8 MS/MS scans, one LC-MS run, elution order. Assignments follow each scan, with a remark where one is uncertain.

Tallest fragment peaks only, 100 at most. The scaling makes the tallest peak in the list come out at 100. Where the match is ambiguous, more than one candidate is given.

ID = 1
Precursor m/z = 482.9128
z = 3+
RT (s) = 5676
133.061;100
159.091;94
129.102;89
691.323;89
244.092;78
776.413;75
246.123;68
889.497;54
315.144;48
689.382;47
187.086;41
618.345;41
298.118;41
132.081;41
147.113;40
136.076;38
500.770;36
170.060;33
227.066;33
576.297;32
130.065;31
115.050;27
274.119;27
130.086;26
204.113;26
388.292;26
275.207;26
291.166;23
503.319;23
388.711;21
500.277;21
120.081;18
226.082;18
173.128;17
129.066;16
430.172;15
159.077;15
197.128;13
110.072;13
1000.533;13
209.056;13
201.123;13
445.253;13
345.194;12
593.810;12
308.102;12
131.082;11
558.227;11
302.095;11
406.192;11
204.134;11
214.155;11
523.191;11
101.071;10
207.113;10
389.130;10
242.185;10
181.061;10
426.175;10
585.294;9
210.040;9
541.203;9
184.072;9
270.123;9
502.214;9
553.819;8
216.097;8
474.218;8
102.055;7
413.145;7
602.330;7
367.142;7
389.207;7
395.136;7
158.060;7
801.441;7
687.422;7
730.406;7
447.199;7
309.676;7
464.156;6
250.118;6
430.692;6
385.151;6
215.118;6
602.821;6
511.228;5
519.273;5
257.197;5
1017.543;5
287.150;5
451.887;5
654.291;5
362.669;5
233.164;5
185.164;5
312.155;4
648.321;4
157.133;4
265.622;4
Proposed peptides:
* N[Deamidated]QWQLSADDLKK | moderate, 75%
* NQ[Deamidated]WQLSADDLKK | very low, 20%
Positional isomers that this scan does not fully resolve.
Peak assignments, assuming the first: {"101.071": "Q immonium", "129.102": "y1-H2O", "130.086": "y1-NH3", "147.113": "y1", "159.091": "W immonium", "216.097": "a2", "226.082": "b2-H2O", "227.066": "b2-NH3", "244.092": "b2", "257.197": "y2-H2O", "275.207": "y2", "302.095": "internal ADD", "309.676": "y5 2+", "345.194": "y6 2+", "388.292": "y3", "388.711": "y7 2+", "389.130": "internal SADD", "413.145": "b3-NH3", "430.172": "b3", "445.253": "y8 2+", "500.277": "y9-H2O 2+", "500.770": "y9-NH3 2+", "503.319": "y4", "541.203": "b4-NH3", "558.227": "b4", "593.810": "y10-NH3 2+", "618.345": "y5", "654.291": "b5-NH3", "689.382": "y6", "776.413": "y7", "889.497": "y8", "1000.533": "y9-NH3"}

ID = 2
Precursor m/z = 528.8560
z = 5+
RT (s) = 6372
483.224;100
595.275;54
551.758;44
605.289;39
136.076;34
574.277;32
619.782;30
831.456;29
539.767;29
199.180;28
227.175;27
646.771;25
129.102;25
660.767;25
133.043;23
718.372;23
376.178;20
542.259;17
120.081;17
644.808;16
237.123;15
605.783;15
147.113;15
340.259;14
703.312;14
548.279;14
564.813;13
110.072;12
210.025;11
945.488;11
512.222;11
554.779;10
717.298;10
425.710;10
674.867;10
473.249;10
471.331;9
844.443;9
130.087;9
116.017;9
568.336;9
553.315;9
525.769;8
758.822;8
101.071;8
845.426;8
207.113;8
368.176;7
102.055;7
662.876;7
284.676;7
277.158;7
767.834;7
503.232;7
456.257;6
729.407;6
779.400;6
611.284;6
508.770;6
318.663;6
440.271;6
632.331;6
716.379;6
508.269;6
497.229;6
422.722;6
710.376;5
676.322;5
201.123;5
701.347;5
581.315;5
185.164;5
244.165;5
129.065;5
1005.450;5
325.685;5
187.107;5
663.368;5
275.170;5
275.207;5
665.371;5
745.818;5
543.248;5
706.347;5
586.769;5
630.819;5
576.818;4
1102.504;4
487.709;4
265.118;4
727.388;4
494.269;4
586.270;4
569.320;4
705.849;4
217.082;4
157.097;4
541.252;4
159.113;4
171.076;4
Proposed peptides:
* RSASPHDVDLC[Carbamidomethyl]LVSPC[Carbamidomethyl]EFEHRK picked at isotope +1 | very high, 99%
Modifications: carbamidomethylation on C11 and carbamidomethylation on C16 | Molecular formula: C111H175N35O36S2 | Share of listed intensity explained: 41% | Order not shown by the fragments: R1-H6, H20-R21
Peak assignments: {"102.055": "E immonium", "110.072": "H immonium", "120.081": "F immonium", "129.102": "y1-H2O", "130.087": "y1-NH3", "133.043": "C(cam) immonium", "147.113": "y1", "318.663": "b6 2+", "368.176": "y8 3+", "376.178": "b7 2+", "425.710": "b8 2+", "440.271": "y3", "483.224": "b9 2+", "503.232": "y7 2+", "539.767": "b10 2+", "543.248": "y8-NH3 2+", "551.758": "y8 2+", "569.320": "y4", "586.270": "y9-H2O 2+", "586.769": "y9-NH3 2+", "595.275": "y9 2+", "619.782": "b11 2+", "644.808": "y10 2+", "676.322": "b12 2+", "701.347": "y11 2+", "716.379": "y5", "845.426": "y6", "1005.450": "y7", "1102.504": "y8"}

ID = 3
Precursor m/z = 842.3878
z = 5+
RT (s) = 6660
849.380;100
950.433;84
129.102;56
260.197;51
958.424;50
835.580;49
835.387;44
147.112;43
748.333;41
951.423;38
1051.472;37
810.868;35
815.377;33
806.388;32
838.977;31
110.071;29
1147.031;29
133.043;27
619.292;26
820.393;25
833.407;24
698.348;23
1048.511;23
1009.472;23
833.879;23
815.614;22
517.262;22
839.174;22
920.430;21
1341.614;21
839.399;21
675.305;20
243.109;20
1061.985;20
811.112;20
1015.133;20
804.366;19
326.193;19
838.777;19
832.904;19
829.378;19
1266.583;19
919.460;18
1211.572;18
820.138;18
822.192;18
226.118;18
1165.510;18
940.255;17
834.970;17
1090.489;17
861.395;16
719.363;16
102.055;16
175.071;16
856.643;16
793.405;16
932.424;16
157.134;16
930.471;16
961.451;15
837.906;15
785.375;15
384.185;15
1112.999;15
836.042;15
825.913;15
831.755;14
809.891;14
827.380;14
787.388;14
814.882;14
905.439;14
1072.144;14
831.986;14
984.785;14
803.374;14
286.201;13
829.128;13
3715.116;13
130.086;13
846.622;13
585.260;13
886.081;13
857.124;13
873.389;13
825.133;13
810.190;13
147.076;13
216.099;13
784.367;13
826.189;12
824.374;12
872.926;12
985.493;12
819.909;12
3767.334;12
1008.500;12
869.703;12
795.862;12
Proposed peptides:
* SSSSVHLMEPQTTVVHN[Deamidated]ATDGIKGSTESC[Carbamidomethyl]NTTTEDEDLK picked at isotope +1 | moderate, 75%
* SSSSVHLMEPQ[Deamidated]TTVVHNATDGIKGSTESC[Carbamidomethyl]NTTTEDEDLK picked at isotope +1 | very low, 10%
* SSSSVHLMEPQTTVVHNATDGIKGSTESC[Carbamidomethyl]NTTTEDEDLK picked at isotope +2 | very low, 5%
The 1 Da shift has two readings: isotope or deamidation.
Peak assignments, assuming the first: {"102.055": "E immonium", "110.071": "H immonium", "129.102": "y1-H2O", "130.086": "y1-NH3", "133.043": "C(cam) immonium", "147.076": "a2", "147.112": "y1", "175.071": "b2", "260.197": "y2", "585.260": "b6", "619.292": "y5", "698.348": "b7", "748.333": "y6", "829.378": "b8", "838.777": "p-NH3 5+", "838.977": "p-NH3 5+ isotope", "839.174": "p-NH3 5+ 2nd isotope", "849.380": "y7", "932.424": "y8-H2O", "950.433": "y8", "958.424": "b9", "961.451": "b28 3+", "1051.472": "y9", "1061.985": "b20 2+", "1090.489": "b21 2+", "1147.031": "b22 2+", "1165.510": "y10", "1266.583": "b12-H2O"}

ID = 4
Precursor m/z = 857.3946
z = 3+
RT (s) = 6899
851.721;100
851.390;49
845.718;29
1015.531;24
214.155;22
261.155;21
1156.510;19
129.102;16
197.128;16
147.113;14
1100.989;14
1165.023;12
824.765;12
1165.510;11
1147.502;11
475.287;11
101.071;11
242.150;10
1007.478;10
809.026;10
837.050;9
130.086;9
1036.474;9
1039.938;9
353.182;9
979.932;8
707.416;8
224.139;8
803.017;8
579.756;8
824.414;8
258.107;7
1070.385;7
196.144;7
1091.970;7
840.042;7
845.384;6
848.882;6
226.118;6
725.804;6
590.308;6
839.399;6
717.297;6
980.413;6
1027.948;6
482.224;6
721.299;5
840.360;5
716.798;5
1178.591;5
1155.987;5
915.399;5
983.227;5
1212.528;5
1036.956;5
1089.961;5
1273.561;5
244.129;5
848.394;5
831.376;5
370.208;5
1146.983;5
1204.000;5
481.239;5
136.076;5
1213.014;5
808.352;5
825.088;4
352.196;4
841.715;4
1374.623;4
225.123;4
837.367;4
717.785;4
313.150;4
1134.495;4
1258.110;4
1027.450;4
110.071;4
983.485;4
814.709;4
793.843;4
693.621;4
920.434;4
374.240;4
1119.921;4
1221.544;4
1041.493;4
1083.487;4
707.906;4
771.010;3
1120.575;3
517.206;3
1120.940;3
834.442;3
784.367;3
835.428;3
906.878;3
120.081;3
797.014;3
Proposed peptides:
* QLQELEDKQNADISAMQDTINK with a calcium ion in place of two protons (+37.947 Da); the site is not settled | high, 90%
Peak assignments: {"101.071": "a1", "129.102": "y1-H2O", "130.086": "y1-NH3", "147.113": "y1", "214.155": "a2", "224.139": "b2-H2O", "225.123": "b2-NH3", "242.150": "b2", "244.129": "y2-NH3", "258.107": "internal QE", "261.155": "y2", "352.196": "b3-H2O", "353.182": "b3-NH3", "370.208": "b3", "374.240": "y3", "475.287": "y4", "481.239": "b4-H2O", "482.224": "b4-NH3", "590.308": "y5", "716.798": "b12-H2O 2+", "717.297": "b12-NH3 2+", "721.299": "y13-NH3 2+", "725.804": "b12 2+", "793.843": "y14 2+", "814.709": "y21 3+", "848.882": "y15-H2O 2+", "851.390": "p-H2O 3+", "851.721": "p-NH3 3+", "906.878": "y16-NH3 2+", "915.399": "y16 2+", "920.434": "y8", "979.932": "y17 2+", "1007.478": "y9", "1027.450": "y18-H2O 2+", "1027.948": "y18-NH3 2+", "1036.474": "y18 2+", "1039.938": "b18-NH3 2+", "1089.961": "b19-H2O 2+", "1091.970": "y19-H2O 2+", "1100.989": "y19 2+", "1120.575": "y10", "1146.983": "b20-NH3 2+", "1156.510": "y20-NH3 2+", "1165.023": "y20 2+", "1204.000": "b21-NH3 2+", "1212.528": "b21 2+", "1221.544": "y21 2+", "1273.561": "y11"}

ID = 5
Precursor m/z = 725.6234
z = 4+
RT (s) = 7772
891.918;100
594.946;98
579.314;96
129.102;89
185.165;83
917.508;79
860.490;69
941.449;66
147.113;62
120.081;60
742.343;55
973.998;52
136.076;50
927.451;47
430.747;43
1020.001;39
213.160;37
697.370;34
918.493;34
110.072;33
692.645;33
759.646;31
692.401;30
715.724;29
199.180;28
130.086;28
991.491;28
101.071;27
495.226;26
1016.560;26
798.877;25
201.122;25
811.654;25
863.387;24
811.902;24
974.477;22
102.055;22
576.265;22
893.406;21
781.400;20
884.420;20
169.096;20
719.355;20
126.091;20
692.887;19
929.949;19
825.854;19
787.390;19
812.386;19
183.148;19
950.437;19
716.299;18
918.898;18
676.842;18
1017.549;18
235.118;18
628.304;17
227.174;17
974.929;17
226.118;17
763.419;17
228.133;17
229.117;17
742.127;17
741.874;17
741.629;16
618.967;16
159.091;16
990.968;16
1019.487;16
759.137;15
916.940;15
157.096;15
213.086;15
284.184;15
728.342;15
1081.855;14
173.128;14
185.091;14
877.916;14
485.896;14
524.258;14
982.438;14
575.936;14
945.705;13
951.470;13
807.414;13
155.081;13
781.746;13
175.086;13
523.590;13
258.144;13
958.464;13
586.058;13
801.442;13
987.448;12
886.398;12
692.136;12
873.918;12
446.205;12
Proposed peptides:
* RSNSEHRSHSTGFIEGVVGPALPSTFK picked at isotope +2 | high, 90%
Modifications: none | Molecular formula: C126H197N39O40 | Share of listed intensity explained: 42% | Order not shown by the fragments: R1-G12, P20-A21, P23-F26
Peak assignments: {"102.055": "E immonium", "110.072": "H immonium", "120.081": "F immonium", "129.102": "y1-H2O", "130.086": "y1-NH3", "147.113": "y1", "226.118": "internal GPA", "430.747": "y8 2+", "446.205": "b12 3+", "495.226": "b13 3+", "575.936": "b15 3+", "576.265": "b15 3+ isotope", "579.314": "y5", "594.946": "b16 3+", "692.401": "y6", "742.343": "b13 2+", "798.877": "b14 2+", "801.442": "y16-NH3 2+", "860.490": "y8", "891.918": "b16 2+", "917.508": "y9", "941.449": "b17 2+", "990.968": "b18 2+", "1016.560": "y10", "1019.487": "b19 2+"}

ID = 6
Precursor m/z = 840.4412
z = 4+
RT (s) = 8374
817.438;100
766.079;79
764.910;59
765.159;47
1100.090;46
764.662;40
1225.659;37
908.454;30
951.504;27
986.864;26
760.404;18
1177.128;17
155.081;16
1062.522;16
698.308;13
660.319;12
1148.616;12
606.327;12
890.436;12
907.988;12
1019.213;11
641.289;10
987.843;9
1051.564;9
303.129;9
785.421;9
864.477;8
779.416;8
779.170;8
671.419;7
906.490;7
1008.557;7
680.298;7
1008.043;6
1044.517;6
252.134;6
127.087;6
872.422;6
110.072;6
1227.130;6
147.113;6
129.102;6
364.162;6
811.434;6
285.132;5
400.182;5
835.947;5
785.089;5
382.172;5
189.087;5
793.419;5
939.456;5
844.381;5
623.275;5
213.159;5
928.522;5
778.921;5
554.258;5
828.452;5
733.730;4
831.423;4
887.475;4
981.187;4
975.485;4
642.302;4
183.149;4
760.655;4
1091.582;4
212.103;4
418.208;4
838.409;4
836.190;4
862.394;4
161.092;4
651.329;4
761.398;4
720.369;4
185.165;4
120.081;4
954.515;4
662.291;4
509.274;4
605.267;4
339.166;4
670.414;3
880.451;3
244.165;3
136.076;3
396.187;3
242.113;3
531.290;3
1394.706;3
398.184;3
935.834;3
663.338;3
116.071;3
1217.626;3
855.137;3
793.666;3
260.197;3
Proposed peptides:
* STGGPPGSGPLPGPPSLSSGSGSRELLGAELRASPK picked at isotope +1 | very high, 99%
Modifications: none | Molecular formula: C143H237N43O50 | Share of listed intensity explained: 62% | Order not shown by the fragments: S1-T2, G20-L27, G28-E30, L31-S34
Peak assignments: {"127.087": "internal GP-CO", "129.102": "y1-H2O", "147.113": "y1", "155.081": "internal GP", "161.092": "a2", "189.087": "b2", "212.103": "internal GGP", "242.113": "internal PGS", "244.165": "y2", "252.134": "internal GPP", "303.129": "b4", "339.166": "internal PPGS", "382.172": "b5-H2O", "396.187": "internal PPGSG", "400.182": "b5", "509.274": "internal PGSGPL", "554.258": "b7", "623.275": "b8-H2O", "641.289": "b8", "671.419": "y6", "680.298": "b9-H2O", "698.308": "b9", "733.730": "y22 3+", "766.079": "y23 3+", "785.089": "y24 3+", "785.421": "y24 3+ isotope", "817.438": "y25 3+", "855.137": "y26 3+", "864.477": "y17 2+", "880.451": "a11", "887.475": "y27 3+", "890.436": "b11-H2O", "906.490": "y28 3+", "907.988": "y18 2+", "908.454": "b11", "928.522": "y9", "951.504": "y19 2+", "954.515": "y30 3+", "986.864": "y31 3+", "1008.043": "y20 2+", "1019.213": "y32 3+", "1044.517": "b13-H2O", "1051.564": "y21 2+", "1062.522": "b13", "1091.582": "y22-NH3 2+", "1100.090": "y22 2+", "1148.616": "y23 2+", "1177.128": "y24 2+", "1225.659": "y25 2+"}

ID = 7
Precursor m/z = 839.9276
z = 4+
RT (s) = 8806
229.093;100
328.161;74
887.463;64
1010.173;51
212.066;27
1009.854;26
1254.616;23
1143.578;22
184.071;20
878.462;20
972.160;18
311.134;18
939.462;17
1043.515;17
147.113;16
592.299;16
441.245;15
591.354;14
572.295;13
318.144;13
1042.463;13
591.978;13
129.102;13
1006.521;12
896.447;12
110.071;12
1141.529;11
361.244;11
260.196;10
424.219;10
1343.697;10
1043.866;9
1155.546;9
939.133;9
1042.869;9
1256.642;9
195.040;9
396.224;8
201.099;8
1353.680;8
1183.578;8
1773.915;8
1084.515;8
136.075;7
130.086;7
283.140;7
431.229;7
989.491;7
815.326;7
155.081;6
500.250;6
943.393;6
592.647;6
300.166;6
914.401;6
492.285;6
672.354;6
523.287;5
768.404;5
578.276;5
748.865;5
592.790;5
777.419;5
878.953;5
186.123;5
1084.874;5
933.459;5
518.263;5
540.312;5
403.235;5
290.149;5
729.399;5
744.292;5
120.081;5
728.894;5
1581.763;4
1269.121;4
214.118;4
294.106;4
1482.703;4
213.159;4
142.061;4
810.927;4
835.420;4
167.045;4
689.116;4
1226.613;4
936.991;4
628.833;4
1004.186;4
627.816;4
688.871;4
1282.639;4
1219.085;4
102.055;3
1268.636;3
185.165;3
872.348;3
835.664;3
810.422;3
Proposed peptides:
* NNVLVQPRDDMEAVPGYLSLHQTADVMTLK picked at isotope +2 | very high, 99%
Modifications: none | Molecular formula: C145H236N40O47S2 | Share of listed intensity explained: 67% | Order not shown by the fragments: P7-A13, P15-G16, A24-D25
Peak assignments: {"102.055": "E immonium", "110.071": "H immonium", "129.102": "y1-H2O", "130.086": "y1-NH3", "136.075": "Y immonium", "147.113": "y1", "155.081": "internal PG", "185.165": "internal VL-CO", "186.123": "internal NV-CO", "201.099": "a2", "212.066": "b2-NH3", "213.159": "internal VL", "214.118": "internal NV", "229.093": "b2", "260.196": "y2", "300.166": "a3", "311.134": "b3-NH3", "318.144": "internal PGY", "328.161": "b3", "361.244": "y3", "424.219": "b4-NH3", "431.229": "internal PGYL", "441.245": "b4", "492.285": "y4", "518.263": "internal PGYLS", "523.287": "b5-NH3", "540.312": "b5", "572.295": "y10 2+", "591.354": "y5", "591.978": "y16 3+", "628.833": "y11 2+", "672.354": "y12 2+", "728.894": "y13 2+", "729.399": "y13 2+ isotope", "744.292": "internal PRDDME", "777.419": "y7", "810.422": "y14 2+", "810.927": "y14 2+ isotope", "878.462": "y8", "878.953": "y16-NH3 2+", "887.463": "y16 2+", "896.447": "y24 3+", "936.991": "y17 2+", "939.133": "y25 3+", "939.462": "y25 3+ isotope", "972.160": "y26 3+", "989.491": "y9-NH3", "1006.521": "y9", "1009.854": "y27 3+", "1042.869": "y28 3+", "1143.578": "y10", "1343.697": "y12", "1482.703": "b13", "1581.763": "b14", "1773.915": "y16"}

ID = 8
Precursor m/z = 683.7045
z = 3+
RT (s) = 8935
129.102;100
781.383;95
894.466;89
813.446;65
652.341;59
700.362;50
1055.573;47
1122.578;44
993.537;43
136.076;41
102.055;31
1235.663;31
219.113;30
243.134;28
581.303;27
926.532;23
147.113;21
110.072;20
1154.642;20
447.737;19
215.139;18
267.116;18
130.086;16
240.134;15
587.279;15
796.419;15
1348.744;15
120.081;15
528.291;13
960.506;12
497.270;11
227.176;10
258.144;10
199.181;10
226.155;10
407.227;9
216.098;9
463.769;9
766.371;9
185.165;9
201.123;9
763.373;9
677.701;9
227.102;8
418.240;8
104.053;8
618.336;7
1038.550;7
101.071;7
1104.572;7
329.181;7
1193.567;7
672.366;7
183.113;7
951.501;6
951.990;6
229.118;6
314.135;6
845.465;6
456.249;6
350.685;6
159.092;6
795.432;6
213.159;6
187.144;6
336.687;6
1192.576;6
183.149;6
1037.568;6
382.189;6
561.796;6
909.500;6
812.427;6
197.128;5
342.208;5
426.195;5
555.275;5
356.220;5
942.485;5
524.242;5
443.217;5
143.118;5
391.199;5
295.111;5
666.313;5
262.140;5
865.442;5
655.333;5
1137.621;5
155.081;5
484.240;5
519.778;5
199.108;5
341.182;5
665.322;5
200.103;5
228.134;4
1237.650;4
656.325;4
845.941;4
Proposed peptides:
* KETGNGIILEVLEAYRDK picked at isotope +1 | very high, 99%
Modifications: none | Molecular formula: C90H150N24O30 | Share of listed intensity explained: 80% | Order not shown by the fragments: G4-G6
Peak assignments: {"102.055": "E immonium", "129.102": "y1-H2O", "130.086": "y1-NH3", "136.076": "Y immonium", "147.113": "y1", "185.165": "internal VL-CO", "199.181": "internal II-CO", "201.123": "internal EV-CO", "213.159": "internal VL", "215.139": "internal LE-CO", "227.176": "internal II", "229.118": "internal EV", "240.134": "b2-H2O", "243.134": "internal LE", "258.144": "b2", "262.140": "y2", "341.182": "b3-H2O", "350.685": "b7 2+", "356.220": "internal ILE", "382.189": "y6-H2O 2+", "391.199": "y6 2+", "407.227": "b8 2+", "418.240": "y3", "447.737": "y7 2+", "463.769": "b9 2+", "497.270": "y8 2+", "519.778": "b10-NH3 2+", "528.291": "b10 2+", "561.796": "y9 2+", "581.303": "y4", "587.279": "b6", "618.336": "y10 2+", "652.341": "y5", "672.366": "a7", "677.701": "p-NH3 3+", "700.362": "b7", "763.373": "y6-H2O", "781.383": "y6", "795.432": "b8-H2O", "796.419": "b8-NH3", "813.446": "b8", "845.465": "y15 2+", "894.466": "y7", "909.500": "b9-NH3", "926.532": "b9", "951.501": "b17 2+", "951.990": "y17-NH3 2+", "960.506": "y17 2+", "993.537": "y8", "1037.568": "b10-H2O", "1038.550": "b10-NH3", "1055.573": "b10", "1104.572": "y9-H2O", "1122.578": "y9", "1137.621": "b11-NH3", "1154.642": "b11", "1235.663": "y10", "1348.744": "y11"}

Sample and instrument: Organism of origin: Homo sapiens. Conditions of this sample: material: brain; extract: sarkosyl-insoluble fraction; clinical group: Parkinson's disease; method: label-free LC-MS/MS, Q Exactive Plus. Peptides were generated by digestion with trypsin. MS/MS fragmentation: HCD.